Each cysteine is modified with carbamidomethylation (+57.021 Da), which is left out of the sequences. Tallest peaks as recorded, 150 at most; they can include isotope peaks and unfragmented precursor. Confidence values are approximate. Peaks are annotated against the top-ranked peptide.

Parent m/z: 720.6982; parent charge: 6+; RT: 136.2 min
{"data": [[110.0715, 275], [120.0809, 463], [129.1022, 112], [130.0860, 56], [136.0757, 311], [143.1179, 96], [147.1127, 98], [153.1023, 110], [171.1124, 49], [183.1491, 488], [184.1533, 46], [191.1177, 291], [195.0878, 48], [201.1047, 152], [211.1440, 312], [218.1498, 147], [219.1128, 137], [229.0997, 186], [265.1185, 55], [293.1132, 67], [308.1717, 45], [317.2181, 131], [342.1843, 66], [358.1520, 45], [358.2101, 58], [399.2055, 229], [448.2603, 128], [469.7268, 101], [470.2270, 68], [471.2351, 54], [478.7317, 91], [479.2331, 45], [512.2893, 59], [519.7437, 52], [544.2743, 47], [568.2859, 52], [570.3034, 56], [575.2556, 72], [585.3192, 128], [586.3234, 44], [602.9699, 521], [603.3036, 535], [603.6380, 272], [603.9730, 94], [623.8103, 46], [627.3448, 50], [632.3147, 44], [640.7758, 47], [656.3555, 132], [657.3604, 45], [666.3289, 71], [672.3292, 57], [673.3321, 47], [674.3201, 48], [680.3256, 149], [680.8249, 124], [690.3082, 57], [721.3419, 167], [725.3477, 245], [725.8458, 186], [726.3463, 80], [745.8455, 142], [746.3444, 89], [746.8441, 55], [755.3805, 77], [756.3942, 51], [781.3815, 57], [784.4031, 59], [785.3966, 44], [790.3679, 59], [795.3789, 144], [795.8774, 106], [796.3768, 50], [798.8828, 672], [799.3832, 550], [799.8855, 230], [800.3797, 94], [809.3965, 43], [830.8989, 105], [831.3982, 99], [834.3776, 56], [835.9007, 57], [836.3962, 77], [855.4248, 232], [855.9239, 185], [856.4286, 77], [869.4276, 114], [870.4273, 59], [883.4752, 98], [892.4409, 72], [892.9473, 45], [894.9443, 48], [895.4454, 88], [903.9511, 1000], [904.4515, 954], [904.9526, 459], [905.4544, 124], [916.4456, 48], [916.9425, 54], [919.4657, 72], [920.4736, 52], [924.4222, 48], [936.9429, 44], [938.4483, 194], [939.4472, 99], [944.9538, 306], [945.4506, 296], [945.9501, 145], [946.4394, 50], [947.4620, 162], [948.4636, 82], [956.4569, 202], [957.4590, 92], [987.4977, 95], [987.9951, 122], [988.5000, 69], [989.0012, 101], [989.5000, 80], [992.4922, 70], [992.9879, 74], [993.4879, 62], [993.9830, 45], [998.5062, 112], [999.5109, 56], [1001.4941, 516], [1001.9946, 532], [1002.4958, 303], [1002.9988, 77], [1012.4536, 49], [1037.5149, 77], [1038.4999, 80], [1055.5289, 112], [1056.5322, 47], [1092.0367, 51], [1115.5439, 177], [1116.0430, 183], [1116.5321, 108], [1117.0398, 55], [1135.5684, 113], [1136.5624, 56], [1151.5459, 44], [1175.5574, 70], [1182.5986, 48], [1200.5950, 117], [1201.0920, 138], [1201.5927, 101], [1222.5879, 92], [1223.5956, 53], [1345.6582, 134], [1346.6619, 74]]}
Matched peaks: y1 +K at 147.1127 | y2 +A at 218.1498 | y3 +V at 317.2181 | y4 +M at 448.2603 | y5 +H at 585.3192 | y6 +A at 656.3555 | y8 +NI at 883.4752 | y9 +D at 998.5062 | y10 +H at 1135.5684 | y10^2+ at 568.2859 | y11^2+ +Q at 632.3147 | y13^2+ +GE at 725.3477 | y14^2+ +F at 798.8828 | y15^2+ +L at 855.4248 | y16^2+ +P at 903.9511 | y16^3+ at 602.9699 | b2 +AF at 219.1128 | b5 +ITH at 570.3034 | b8 +GGA at 755.3805 | b9 +N at 869.4276 | b10 +S at 956.4569 | b10^2+ at 478.7317 | b11 +V at 1055.5289 | b13^2+ +YE at 674.3201 | b17^2+ at 916.4456 | b18^2+ +G at 944.9538 | b19^2+ +I at 1001.4941 | b21^2+ +PM at 1115.5439 | b23^2+ +IG at 1200.5950 | y1-18 at 129.1022 | y1-17 at 130.0860 | y14-17^2+ at 790.3679 | y16-18^2+ at 894.9443 | y16-17^2+ at 895.4454 | b2-18 at 201.1047 | b7-18 at 666.3289 | b10-18 at 938.4483 | b10-18^2+ at 469.7268 | b11-18 at 1037.5149 | b11-17 at 1038.4999 | b19-18^2+ at 992.4922 | a2 at 191.1177 | internal-GI-28 at 143.1179 | internal-GI at 171.1124 | internal-IP-28 at 183.1491 | internal-HG at 195.0878 | internal-IP at 211.1440 | internal-PM at 229.0997 | internal-YE-28 at 265.1185 | internal-YE at 293.1132 | internal-HGI at 308.1717 | internal-IPM at 342.1843 | internal-YHG at 358.1520 | internal-PLF at 358.2101 | internal-GIPM at 399.2055 | internal-IYHG at 471.2351 | internal-PMIGI at 512.2893 | internal-PLFGE at 544.2743 | imm. H at 110.0715 | imm. F at 120.0809 | imm. Y at 136.0757 | internal-IP-28 iso1 at 184.1533 | b10-18^2+ iso1 at 470.2270 | b10^2+ iso1 at 479.2331 | y5 iso1 at 586.3234 | y16^3+ iso1 at 603.3036 | y16^3+ iso2 at 603.6380 | y16^3+ iso3 at 603.9730 | y6 iso1 at 657.3604 | y13^2+ iso1 at 725.8458 | y13^2+ iso2 at 726.3463 | y14^2+ iso1 at 799.3832 | y14^2+ iso2 at 799.8855 | y15^2+ iso1 at 855.9239 | y15^2+ iso2 at 856.4286 | b9 iso1 at 870.4273 | y16^2+ iso1 at 904.4515 | y16^2+ iso2 at 904.9526 | y16^2+ iso3 at 905.4544 | b17^2+ iso1 at 916.9425 | b10-18 iso1 at 939.4472 | b18^2+ iso1 at 945.4506 | b18^2+ iso2 at 945.9501 | b10 iso1 at 957.4590 | b19-18^2+ iso1 at 992.9879 | b19-18^2+ iso2 at 993.4879 | b19-18^2+ iso3 at 993.9830 | y9 iso1 at 999.5109 | b19^2+ iso1 at 1001.9946 | b19^2+ iso2 at 1002.4958 | b19^2+ iso3 at 1002.9988 | b11 iso1 at 1056.5322 | b21^2+ iso1 at 1116.0430 | y10 iso1 at 1136.5624 | b23^2+ iso1 at 1201.0920 | b23^2+ iso2 at 1201.5927
Matches: {"AFITHGGANSVYEAIYHGIPMIGIPLFGEQHDNIAHMVAK": 0.99}
Modified residues: none | Elemental formula: C197H296N52O54S2 | Calculated mass: 4318.1456 Da | Matched intensity: 80% | Bond coverage: 26 of 39 | Organism: Mus musculus | Precursor neutral mass: 4318.146 Da

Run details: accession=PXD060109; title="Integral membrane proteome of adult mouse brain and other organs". The sample material stems from Mus musculus. The sample: genotype: wild type; material: kidney; extract: integral membrane fraction (carbonate-extracted); time: adult. Digestion: trypsin.